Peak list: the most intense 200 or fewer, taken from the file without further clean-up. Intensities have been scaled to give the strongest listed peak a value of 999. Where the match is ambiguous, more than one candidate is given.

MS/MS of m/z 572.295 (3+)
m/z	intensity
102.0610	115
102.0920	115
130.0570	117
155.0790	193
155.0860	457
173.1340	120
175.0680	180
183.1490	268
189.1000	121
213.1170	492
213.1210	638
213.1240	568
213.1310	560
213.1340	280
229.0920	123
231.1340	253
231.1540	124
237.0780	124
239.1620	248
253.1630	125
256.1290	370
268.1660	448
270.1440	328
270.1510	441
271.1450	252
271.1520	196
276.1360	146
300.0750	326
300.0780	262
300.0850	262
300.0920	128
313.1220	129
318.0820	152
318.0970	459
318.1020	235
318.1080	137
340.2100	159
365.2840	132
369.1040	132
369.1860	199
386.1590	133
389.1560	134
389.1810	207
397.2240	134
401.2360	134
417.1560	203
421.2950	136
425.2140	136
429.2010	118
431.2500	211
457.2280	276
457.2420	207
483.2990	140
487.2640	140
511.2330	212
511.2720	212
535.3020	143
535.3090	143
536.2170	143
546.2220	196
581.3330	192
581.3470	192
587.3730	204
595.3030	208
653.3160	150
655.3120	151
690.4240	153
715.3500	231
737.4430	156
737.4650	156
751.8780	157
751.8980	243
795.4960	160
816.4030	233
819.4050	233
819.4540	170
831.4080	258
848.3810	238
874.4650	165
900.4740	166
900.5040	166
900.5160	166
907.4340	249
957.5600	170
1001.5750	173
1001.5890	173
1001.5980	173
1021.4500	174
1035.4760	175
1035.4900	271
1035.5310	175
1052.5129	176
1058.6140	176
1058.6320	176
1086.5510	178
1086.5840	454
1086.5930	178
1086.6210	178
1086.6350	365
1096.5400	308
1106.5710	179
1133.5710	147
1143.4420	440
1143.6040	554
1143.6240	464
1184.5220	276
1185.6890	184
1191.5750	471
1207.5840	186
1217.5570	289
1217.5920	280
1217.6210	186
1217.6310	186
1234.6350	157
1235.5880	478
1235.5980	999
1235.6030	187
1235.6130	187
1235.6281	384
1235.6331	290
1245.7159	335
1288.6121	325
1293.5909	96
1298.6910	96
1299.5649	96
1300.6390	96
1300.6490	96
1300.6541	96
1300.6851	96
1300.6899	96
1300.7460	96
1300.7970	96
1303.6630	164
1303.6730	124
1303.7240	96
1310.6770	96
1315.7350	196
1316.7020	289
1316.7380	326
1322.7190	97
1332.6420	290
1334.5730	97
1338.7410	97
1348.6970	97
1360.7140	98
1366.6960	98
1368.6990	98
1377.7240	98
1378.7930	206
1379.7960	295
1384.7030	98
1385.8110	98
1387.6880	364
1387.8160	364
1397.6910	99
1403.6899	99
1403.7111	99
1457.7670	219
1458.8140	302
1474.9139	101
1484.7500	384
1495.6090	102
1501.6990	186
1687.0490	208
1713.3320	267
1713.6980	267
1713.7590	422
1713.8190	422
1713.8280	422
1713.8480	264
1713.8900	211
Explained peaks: y2 +PP at 213.1240, y3 +G at 270.1440, y6 +TPL at 581.3330, y12 at 1298.6910, b3 +DSD at 318.0970, b4 +V at 417.1560, b9 at 1035.4760, b11 +VT at 1235.5880, b12 +P at 1332.6420, b14++ +LG at 751.8780, b3-H2O at 300.0850, b11-H2O at 1217.5920, b14-H2O at 1484.7500, a2 at 175.0680
Candidates, best first:
#1 DSDVEVYRAVTPLGPP (prob. 0.90)
Mods: none | Elemental formula: C76H119N19O26 | Theoretical neutral mass: 1713.8574 Da | Share of listed intensity explained: 11% | Protein match: HLA class II histocompatibility antigen, DQ beta 1 chain (HLA-DQB1, P01920) | Neutral mass: 1713.863 Da

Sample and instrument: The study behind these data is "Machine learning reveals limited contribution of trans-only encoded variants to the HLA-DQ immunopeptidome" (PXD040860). The material is from Homo sapiens. Experimental condition: run type: fraction series; strain: IHW09043; material: HLA-homozygous B lymphoblastoid cells; medium: RPMI with 15% fetal bovine serum and sodium pyruvate; extract: HLA-DQ-bound peptides (SPVL3 antibody affinity eluate); fraction: RP-HPLC fraction 22. Proteolytic digestion was not part of the sample preparation. MS used: TripleTOF 5600.